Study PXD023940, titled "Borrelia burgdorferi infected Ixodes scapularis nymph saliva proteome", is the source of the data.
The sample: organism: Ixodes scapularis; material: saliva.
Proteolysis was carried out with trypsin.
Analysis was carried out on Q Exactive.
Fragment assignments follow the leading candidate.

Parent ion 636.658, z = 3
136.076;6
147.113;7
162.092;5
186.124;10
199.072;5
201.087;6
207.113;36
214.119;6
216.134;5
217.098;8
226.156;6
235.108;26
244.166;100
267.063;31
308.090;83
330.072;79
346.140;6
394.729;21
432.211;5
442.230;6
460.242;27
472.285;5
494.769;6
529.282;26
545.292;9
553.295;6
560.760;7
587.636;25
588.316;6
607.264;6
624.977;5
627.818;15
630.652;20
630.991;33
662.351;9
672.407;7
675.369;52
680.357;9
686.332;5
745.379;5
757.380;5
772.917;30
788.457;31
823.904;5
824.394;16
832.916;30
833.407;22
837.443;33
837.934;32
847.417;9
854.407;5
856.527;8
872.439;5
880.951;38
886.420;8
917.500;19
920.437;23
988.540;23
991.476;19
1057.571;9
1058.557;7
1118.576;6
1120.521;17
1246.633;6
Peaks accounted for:
| m/z | ion |
|---|---|
| 244.166 | y2 |
| 675.369 | y6 |
| 880.951 | y16^2 |
| 207.113 | a2 |
| 837.443 | y15^2 |
| 630.991 | precursor-NH3^3 |
| 788.457 | y7 |
| 832.916 | b15^2 |
| 772.917 | y14^2 |
| 460.242 | y4 |
| 235.108 | b2 |
| 587.636 | y16^3 |
| 920.437 | b8 |
| 988.540 | y9 |
| 394.729 | y7^2 |
| 630.652 | precursor-H2O^3 |
| 991.476 | b9 |
| 917.500 | y8 |
| 1120.521 | b10 |
| 824.394 | b15-NH3^2 |
| 186.124 | int GK |
| 662.351 | b6 |
| 680.357 | y12^2 |
| 217.098 | b2-H2O |
| 560.760 | b10^2 |
| 147.113 | y1 |
| 442.230 | y4-H2O |
| 346.140 | b3-H2O |
| 494.769 | y9^2 |
| 226.156 | y2-H2O |
| 1246.633 | y11 |
| 201.087 | int EA |
| 432.211 | int SKSE |
| 823.904 | b15-H2O^2 |
| 216.134 | int SK |
| 872.439 | b16-H2O^2 |
Peptide: FSEGKLEEAELSKSEPK (confidence 99%)
Modified residues: none | Elemental formula: C83H134N20O31 | Calculated mass: 1906.9524 Da | Matched intensity: 63%